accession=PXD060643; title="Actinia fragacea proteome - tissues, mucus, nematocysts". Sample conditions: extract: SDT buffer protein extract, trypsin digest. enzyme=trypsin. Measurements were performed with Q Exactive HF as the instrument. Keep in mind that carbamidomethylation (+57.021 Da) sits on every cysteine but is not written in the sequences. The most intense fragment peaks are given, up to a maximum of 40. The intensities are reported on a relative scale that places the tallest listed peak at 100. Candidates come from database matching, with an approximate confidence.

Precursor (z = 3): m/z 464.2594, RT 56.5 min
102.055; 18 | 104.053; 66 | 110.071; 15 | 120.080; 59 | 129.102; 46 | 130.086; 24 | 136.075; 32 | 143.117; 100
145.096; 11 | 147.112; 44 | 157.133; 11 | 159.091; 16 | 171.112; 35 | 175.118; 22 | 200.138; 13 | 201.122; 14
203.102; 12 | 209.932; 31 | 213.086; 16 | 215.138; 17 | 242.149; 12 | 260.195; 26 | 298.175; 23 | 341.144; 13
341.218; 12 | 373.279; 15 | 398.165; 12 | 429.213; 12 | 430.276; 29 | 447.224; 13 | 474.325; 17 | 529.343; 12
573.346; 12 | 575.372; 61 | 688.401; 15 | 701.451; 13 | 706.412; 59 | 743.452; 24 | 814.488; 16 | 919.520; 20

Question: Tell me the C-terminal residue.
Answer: Lysine, i.e. K.

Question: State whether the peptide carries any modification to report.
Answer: No, there is none to report.

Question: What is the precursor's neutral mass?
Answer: 1389.756 Da, where the mass equals 3 times (m/z − 1.00728).

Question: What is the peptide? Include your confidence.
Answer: GLETAGGVMTTLIK
Posterior probability: 99%

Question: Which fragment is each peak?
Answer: 102.055 immonium E, 104.053 immonium M, 129.102 y1-H2O, 130.086 y1-NH3, 143.117 a2, 147.112 y1, 171.112 b2, 203.102 int. TT, 215.138 int. TL, 260.195 y2, 373.279 y3, 447.224 int. MTTL, 474.325 y4, 575.372 y5, 688.401 y6-H2O, 706.412 y6, 919.520 y9

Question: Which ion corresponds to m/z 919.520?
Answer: At m/z 919.520: y9, corresponding to the last 9 residues (GGVMTTLIK), charge 1+.

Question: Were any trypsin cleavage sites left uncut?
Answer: No site was missed.

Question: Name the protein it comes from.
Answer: Heat shock cognate 71 kDa protein (LOC116288647, A0A6P8HFH9, Actinia tenebrosa), residues 402 to 415.

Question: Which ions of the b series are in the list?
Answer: b2.